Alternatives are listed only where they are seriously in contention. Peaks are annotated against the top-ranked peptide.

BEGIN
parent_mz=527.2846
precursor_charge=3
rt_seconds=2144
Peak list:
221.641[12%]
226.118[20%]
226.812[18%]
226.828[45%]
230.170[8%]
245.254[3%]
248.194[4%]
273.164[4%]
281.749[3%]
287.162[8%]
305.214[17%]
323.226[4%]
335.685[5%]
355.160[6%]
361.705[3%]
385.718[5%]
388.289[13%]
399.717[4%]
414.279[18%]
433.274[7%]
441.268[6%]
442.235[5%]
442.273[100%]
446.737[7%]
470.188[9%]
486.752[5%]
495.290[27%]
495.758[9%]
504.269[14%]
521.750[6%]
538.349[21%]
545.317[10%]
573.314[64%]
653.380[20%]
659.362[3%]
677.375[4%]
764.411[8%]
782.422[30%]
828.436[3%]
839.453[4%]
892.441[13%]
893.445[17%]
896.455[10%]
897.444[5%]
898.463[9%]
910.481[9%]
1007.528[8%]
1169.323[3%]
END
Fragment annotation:
538.349,y2+ +K(tmtpro)S
653.380,y3+ +D
782.422,y4+ +E
910.481,y5+ +Q
1007.528,y6+ +P
504.269,y6++
442.273,b1+ +(tmtpro)-H
221.641,b1++
573.314,b2+ +M
287.162,b2++
335.685,b3++ +P
399.717,b4++ +Q
521.750,b6++ +ED
764.411,y4-H2O+
893.445,y5-NH3+
446.737,y5-H2O++
495.758,y6-NH3++
414.279,a1+
545.317,a2+
226.118,internal PQ
355.160,internal PQE
470.188,internal PQED
677.375,internal EDK(tmtpro)
305.214,cleaved tag
First choice: (tmtpro)-HMPQEDK(tmtpro)S
Confidence in the match: 99%
Calculated mass: 1578.8321 Da | Mass error: -0.1 ppm | Bond coverage: 6 of 7 | Precursor neutral mass: 1578.832 Da

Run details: The digesting enzyme was trypsin. Recorded on Orbitrap Fusion Lumos.